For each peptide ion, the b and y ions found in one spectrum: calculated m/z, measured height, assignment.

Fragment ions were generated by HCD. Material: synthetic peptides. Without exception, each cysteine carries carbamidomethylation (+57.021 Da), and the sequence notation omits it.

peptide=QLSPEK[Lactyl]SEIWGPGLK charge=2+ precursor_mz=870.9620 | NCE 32
147.113, 13 "y1"
242.150, 55 "b2"
260.197, 6 "y2"
317.218, 8 "y3"
329.182, 54 "b3"
414.271, 29 "y4"
471.293, 75 "y5"
657.372, 54 "y6"
706.875, 100 "y12^2"
741.367, 20 "b13^2"
750.391, 19 "y13^2"
770.456, 30 "y7"
842.425, 7 "b7"
899.499, 13 "y8"
986.531, 71 "y9"
1084.552, 1 "b9"
1186.647, 28 "y10"
1315.689, 8 "y11"
1412.742, 55 "y12"
1499.774, 37 "y13"

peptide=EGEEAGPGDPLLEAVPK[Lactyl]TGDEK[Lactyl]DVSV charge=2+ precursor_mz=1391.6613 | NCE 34
187.071, 13 "b2"
316.114, 12 "b3"
445.157, 11 "b4"
516.194, 13 "b5"
842.316, 32 "b9"
1052.453, 24 "b11"
1165.537, 17 "b12"
1318.637, 100 "y11"
1365.617, 18 "b14"

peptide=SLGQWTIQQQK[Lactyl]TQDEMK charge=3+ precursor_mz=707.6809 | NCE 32
147.113, 77 "y1"
201.123, 100 "b2"
204.102, 1 "y3^2"
258.145, 16 "b3"
278.153, 38 "y2"
386.203, 23 "b4"
407.196, 4 "y3"
476.226, 27 "y7^2"
522.223, 38 "y4"
540.255, 41 "y8^2"
572.283, 10 "b5"
604.285, 2 "y9^2"
650.281, 15 "y5"
673.330, 16 "b6"
685.857, 13 "b11^2"
751.329, 33 "y6"
914.473, 3 "b8"
922.445, 17 "b15^2"
932.449, 1 "y14^2"
951.445, 76 "y7"
1042.532, 3 "b9"
1079.504, 28 "y8"
1170.590, 13 "b10"
1207.562, 12 "y9"
1335.621, 13 "y10"
1549.753, 2 "y12"

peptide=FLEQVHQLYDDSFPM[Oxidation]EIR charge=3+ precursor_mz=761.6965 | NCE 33
175.119, 20 "y1"
261.160, 31 "b2"
288.203, 23 "y2"
331.171, 48 "y5^2"
390.202, 5 "b3"
404.705, 6 "y6^2"
417.246, 8 "y3"
441.727, 6 "b7^2"
498.269, 2 "b8^2"
518.261, 4 "b4"
564.281, 8 "y4"
617.329, 5 "b5"
637.314, 1 "b10^2"
661.334, 100 "y5"
694.828, 2 "b11^2"
738.344, 1 "b12^2"
754.388, 10 "b6"
808.402, 13 "y6"
833.880, 7 "y13^2"
882.447, 18 "b7"
895.434, 14 "y7"
947.444, 7 "y15^2"
995.531, 19 "b8"
1010.461, 12 "y8"
1011.965, 7 "y16^2"
1068.507, 3 "y17^2"
1125.488, 17 "y9"
1158.594, 7 "b9"
1273.621, 5 "b10"
1288.551, 12 "y10"
1388.648, 5 "b11"
1401.635, 8 "y11"
1475.680, 7 "b12"
1529.694, 5 "y12"
1622.749, 1 "b13"
1666.753, 1 "y13"

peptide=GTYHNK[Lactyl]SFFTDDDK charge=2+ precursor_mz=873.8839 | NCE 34
147.113, 50 "y1"
262.140, 100 "y2"
377.167, 56 "y3"
459.199, 34 "b4"
492.194, 37 "y4"
573.242, 37 "b5"
593.241, 62 "y5"
713.318, 47 "y11^2"
740.310, 42 "y6"
773.358, 38 "b6"
860.390, 28 "b7"
887.378, 35 "y7"
974.410, 60 "y8"
1007.458, 25 "b8"
1154.526, 28 "b9"
1174.526, 46 "y9"
1288.569, 49 "y10"
1425.628, 16 "y11"
1485.628, 13 "b12"
1600.655, 9 "b13"

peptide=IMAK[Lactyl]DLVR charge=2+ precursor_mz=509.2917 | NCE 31
175.119, 24 "y1"
245.132, 24 "b2"
274.187, 3 "y2"
316.169, 2 "b3"
351.711, 3 "y5^2"
387.229, 12 "y6^2"
387.271, 8 "y3"
452.750, 2 "y7^2"
502.298, 15 "y4"
631.312, 1 "b5"
702.414, 21 "y5"
744.396, 1 "b6"
773.452, 100 "y6"
904.492, 43 "y7"

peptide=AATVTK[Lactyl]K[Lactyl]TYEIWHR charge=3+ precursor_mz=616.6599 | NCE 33
143.081, 38 "b2"
175.119, 68 "y1"
244.129, 24 "b3"
249.632, 6 "y3^2"
306.174, 3 "y4^2"
312.178, 37 "y2"
452.227, 4 "y6^2"
498.257, 73 "y3"
502.751, 3 "y7^2"
602.809, 19 "y8^2"
611.341, 50 "y4"
702.867, 34 "y9^2"
740.384, 59 "y5"
753.391, 57 "y10^2"
802.925, 14 "y11^2"
853.449, 9 "y12^2"
903.447, 68 "y6"
1004.495, 100 "y7"
1204.611, 86 "y8"
1404.727, 12 "y9"
1505.775, 11 "y10"

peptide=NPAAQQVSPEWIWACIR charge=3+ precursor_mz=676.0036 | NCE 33
175.119, 97 "y1"
212.103, 17 "b2"
283.140, 15 "b3"
288.203, 25 "y2"
354.177, 11 "b4"
448.234, 20 "y3"
482.236, 17 "b5"
519.271, 47 "y4"
610.294, 13 "b6"
705.350, 100 "y5"
818.434, 28 "y6"
1004.513, 22 "y7"
1022.490, 12 "b10"
1230.609, 13 "y9"

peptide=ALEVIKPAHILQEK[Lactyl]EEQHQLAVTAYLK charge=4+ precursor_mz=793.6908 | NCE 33
147.113, 73 "y1"
185.128, 100 "b2"
260.197, 37 "y2"
314.171, 84 "b3"
413.239, 27 "b4"
423.260, 23 "y3"
480.287, 50 "b9^2"
494.297, 14 "y4"
526.324, 17 "b5"
572.330, 11 "y10^2"
593.371, 9 "b11^2"
595.345, 28 "y5"
694.413, 13 "y6"
721.922, 10 "b13^2"
722.723, 10 "b18^3"
765.402, 24 "y13^2"
765.409, 24 "b19^3"
765.451, 19 "y7"
803.104, 23 "b20^3"
826.783, 30 "b21^3"
840.115, 36 "y21^3"
865.460, 27 "y14^2"
878.535, 32 "y8"
882.813, 14 "y22^3"
920.508, 22 "y23^3"
929.981, 20 "y15^2"
953.531, 20 "y24^3"
959.567, 26 "b9"
996.545, 27 "y25^3"
1006.593, 24 "y9"
1050.552, 59 "y17^2"
1143.652, 17 "y10"
1259.669, 44 "y21^2"

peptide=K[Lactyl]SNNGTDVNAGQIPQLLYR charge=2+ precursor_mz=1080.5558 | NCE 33
175.119, 57 "y1"
288.155, 9 "b2"
338.182, 18 "y2"
451.266, 13 "y3"
564.350, 12 "y4"
789.462, 100 "y6"
902.546, 21 "y7"
1087.626, 39 "y9"
1158.663, 19 "y10"
1272.706, 30 "y11"
1486.801, 10 "y13"
1644.870, 11 "y15"

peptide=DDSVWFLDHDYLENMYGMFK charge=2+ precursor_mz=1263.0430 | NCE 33
147.113, 57 "y1"
231.061, 47 "b2"
294.181, 100 "y2"
318.093, 67 "b3"
417.162, 32 "b4"
425.222, 20 "y3"
482.243, 53 "y4"
603.241, 31 "b5"
645.307, 37 "y5"
750.309, 19 "b6"
776.347, 19 "y6"
890.390, 26 "y7"
1019.432, 23 "y8"
1115.479, 9 "b9"
1132.517, 15 "y9"
1230.506, 24 "b10"
1295.580, 27 "y10"
1393.570, 18 "b11"
1410.607, 14 "y11"
1506.654, 12 "b12"
1547.666, 9 "y12"
1635.696, 8 "b13"
1662.693, 8 "y13"
1749.739, 9 "b14"